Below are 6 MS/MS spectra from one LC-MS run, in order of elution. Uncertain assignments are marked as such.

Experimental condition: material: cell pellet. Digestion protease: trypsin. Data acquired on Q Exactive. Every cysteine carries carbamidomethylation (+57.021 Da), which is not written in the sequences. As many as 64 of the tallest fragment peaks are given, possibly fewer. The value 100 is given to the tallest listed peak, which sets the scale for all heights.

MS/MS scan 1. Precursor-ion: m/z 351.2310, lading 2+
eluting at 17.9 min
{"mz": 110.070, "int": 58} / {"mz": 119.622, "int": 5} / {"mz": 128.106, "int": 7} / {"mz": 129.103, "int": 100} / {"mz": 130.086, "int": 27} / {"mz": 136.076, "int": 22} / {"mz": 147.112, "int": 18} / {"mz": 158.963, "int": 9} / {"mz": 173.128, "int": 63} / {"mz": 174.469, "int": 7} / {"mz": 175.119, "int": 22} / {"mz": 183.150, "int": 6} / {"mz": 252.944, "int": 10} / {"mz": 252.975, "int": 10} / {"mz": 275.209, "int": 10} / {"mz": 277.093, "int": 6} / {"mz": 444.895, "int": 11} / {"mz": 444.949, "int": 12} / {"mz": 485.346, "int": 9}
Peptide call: unidentified
Neutral mass: 700.447 Da

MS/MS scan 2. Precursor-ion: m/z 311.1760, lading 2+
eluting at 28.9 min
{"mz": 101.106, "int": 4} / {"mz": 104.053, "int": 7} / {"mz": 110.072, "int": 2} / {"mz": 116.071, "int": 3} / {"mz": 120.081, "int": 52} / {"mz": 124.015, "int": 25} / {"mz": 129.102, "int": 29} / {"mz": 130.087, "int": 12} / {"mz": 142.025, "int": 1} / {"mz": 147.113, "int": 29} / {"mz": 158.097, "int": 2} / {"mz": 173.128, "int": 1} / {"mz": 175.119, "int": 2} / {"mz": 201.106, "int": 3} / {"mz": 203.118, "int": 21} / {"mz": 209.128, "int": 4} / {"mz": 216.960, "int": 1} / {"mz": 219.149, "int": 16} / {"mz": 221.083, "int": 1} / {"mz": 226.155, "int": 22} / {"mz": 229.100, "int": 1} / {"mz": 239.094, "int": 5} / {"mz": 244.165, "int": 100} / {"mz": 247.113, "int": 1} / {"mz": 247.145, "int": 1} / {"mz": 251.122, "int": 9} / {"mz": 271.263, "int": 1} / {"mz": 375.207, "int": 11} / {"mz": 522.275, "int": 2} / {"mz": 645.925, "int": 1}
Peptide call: unknown
Neutral mass: 620.337 Da

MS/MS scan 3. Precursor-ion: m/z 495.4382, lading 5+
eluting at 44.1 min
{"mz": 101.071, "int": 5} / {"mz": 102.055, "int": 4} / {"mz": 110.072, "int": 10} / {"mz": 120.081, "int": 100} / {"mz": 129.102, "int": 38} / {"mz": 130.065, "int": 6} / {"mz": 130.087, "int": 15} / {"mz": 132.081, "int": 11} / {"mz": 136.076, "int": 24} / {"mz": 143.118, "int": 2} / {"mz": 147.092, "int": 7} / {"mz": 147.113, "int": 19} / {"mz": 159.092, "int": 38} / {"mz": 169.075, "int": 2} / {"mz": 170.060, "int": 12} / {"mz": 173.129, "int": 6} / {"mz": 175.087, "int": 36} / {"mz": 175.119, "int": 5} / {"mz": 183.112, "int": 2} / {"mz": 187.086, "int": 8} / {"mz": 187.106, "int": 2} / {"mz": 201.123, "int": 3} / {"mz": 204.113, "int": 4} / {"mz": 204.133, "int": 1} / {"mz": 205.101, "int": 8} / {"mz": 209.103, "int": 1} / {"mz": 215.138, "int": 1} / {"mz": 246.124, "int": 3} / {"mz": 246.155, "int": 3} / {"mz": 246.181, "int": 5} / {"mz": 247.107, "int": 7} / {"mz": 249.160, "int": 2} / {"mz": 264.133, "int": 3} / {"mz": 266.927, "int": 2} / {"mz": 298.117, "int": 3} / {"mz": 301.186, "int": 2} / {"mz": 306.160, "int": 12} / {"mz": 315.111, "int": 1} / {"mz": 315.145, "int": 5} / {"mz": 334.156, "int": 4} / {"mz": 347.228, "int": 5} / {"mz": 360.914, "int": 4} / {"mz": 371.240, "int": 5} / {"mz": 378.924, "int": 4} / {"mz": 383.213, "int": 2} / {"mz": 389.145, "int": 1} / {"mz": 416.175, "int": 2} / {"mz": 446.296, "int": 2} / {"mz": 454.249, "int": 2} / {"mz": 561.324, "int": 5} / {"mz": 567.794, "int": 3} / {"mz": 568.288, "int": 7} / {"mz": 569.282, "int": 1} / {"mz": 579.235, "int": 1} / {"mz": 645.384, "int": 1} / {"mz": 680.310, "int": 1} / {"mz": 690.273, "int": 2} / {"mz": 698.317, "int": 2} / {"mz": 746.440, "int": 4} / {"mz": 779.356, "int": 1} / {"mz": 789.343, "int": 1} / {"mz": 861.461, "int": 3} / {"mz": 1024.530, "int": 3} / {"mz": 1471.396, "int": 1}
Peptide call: no peptide assigned
Neutral mass: 2472.155 Da

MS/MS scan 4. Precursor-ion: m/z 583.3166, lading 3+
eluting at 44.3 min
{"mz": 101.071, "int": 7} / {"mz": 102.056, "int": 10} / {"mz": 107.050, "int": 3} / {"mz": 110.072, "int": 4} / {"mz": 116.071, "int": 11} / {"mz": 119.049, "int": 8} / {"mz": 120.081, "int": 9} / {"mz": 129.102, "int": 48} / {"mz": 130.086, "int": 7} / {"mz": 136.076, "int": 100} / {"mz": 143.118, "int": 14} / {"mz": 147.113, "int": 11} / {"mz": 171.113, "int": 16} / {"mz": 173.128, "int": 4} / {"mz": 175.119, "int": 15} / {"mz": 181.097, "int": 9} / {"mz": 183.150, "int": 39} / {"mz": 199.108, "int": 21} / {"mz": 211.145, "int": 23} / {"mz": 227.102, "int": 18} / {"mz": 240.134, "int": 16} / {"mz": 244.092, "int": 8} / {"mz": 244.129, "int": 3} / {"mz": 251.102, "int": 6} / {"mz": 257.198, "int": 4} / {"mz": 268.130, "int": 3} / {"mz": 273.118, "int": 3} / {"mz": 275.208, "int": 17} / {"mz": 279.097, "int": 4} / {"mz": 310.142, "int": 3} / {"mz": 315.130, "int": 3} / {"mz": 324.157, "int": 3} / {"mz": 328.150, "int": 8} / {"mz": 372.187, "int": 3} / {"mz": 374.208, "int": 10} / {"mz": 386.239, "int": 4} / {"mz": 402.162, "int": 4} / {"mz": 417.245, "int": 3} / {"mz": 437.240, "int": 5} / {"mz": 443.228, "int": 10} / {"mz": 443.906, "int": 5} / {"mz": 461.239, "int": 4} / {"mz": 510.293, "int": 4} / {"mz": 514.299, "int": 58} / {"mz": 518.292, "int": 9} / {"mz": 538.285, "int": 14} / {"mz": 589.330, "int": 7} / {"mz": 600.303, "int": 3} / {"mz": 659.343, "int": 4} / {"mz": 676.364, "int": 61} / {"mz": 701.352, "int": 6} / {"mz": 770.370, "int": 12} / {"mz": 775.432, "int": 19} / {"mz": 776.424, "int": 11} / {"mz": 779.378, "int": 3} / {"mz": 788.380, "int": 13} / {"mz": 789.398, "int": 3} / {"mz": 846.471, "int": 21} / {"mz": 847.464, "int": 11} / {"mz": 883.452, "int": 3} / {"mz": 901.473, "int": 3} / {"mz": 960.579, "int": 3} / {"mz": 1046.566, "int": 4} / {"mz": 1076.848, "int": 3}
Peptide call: no reliable match
Neutral mass: 1746.928 Da
Some peaks fit a peptide that may have been co-isolated: TPEPIYSIAVSANEKK [z=3] - 147.113 (y1), 199.108 (b2), 275.208 (y2), 328.150 (b3), 518.292 (y4), 538.285 (b5), 589.330 (y5), 676.364 (y6), 701.352 (b6), 775.432 (y7), 788.380 (b7), 846.471 (y8), 901.473 (b8)

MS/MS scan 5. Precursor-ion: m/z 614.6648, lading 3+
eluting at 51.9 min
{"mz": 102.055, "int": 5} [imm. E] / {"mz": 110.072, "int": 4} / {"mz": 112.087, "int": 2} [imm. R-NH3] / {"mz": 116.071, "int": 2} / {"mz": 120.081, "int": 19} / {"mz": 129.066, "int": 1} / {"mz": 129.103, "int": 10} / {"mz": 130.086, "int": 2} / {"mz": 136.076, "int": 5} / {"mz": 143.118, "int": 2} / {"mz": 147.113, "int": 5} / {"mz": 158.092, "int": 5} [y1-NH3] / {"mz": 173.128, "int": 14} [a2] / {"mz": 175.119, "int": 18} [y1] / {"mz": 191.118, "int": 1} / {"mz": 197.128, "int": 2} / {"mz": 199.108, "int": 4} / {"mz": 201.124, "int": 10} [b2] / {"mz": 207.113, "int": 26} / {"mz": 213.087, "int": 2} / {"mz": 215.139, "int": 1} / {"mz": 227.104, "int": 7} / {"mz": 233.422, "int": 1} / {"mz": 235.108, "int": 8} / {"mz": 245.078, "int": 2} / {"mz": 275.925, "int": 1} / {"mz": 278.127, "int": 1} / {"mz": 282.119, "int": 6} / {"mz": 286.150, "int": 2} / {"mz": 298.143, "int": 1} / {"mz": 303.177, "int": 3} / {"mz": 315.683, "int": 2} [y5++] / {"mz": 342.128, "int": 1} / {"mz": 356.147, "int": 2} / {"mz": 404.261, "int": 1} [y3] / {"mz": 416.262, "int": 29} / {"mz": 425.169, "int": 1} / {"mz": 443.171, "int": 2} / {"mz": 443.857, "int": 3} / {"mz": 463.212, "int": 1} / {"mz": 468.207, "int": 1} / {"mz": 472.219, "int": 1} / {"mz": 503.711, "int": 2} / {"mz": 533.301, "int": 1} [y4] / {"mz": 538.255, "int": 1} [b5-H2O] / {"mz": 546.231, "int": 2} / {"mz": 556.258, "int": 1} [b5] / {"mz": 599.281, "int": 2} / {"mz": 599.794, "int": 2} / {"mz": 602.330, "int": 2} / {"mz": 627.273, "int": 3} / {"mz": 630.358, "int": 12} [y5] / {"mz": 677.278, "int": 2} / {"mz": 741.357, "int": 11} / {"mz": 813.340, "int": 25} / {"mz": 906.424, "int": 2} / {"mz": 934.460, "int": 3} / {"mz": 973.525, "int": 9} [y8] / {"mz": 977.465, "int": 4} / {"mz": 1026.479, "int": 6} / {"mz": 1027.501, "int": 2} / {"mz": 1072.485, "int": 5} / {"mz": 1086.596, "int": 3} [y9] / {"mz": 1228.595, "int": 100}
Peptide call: SLPEESIITELPEKTR (85%) / another sequence or form (15%)
Mods: none; Formula: C80H136N20O29; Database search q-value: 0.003; Neutral mass: 1840.973 Da

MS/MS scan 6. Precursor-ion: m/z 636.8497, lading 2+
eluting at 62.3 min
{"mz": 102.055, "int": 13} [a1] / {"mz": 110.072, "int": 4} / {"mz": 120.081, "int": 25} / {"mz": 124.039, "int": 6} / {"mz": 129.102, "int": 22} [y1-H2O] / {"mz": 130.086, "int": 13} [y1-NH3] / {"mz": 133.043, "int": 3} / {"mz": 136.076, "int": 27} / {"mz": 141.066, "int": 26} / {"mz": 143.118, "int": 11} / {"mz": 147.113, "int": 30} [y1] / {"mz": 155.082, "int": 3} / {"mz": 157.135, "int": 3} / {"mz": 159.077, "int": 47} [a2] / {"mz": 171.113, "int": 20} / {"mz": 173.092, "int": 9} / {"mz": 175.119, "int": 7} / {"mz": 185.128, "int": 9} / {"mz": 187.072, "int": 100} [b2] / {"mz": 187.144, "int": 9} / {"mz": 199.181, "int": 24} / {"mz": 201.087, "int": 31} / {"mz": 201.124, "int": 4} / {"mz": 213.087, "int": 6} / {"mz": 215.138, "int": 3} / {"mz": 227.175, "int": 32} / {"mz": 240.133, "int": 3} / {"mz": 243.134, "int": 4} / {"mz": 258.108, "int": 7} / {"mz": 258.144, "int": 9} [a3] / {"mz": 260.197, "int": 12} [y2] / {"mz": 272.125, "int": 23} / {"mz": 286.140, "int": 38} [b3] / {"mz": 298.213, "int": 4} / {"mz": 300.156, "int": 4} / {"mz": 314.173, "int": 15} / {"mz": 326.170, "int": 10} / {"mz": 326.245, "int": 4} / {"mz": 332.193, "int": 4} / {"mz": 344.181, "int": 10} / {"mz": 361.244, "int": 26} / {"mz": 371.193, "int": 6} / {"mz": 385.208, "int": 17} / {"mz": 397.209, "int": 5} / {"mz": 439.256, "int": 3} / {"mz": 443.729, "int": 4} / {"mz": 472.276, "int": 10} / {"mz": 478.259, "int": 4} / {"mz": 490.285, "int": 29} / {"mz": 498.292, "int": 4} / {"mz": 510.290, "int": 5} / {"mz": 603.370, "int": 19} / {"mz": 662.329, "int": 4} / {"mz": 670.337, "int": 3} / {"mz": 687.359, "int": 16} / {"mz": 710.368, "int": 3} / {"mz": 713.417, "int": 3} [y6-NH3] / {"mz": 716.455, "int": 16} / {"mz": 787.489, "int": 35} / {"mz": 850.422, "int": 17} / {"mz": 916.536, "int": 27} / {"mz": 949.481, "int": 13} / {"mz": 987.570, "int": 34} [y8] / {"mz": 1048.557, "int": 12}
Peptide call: EGVAWINKDIK (30%) / another sequence or form (70%)
Neutral mass: 1271.685 Da
Likely also present: GEVAEALIETLK [z=2] - 361.244 (y3), 490.285 (y4), 603.370 (y5), 670.337 (b7), 716.455 (y6), 787.489 (y7), 916.536 (y8)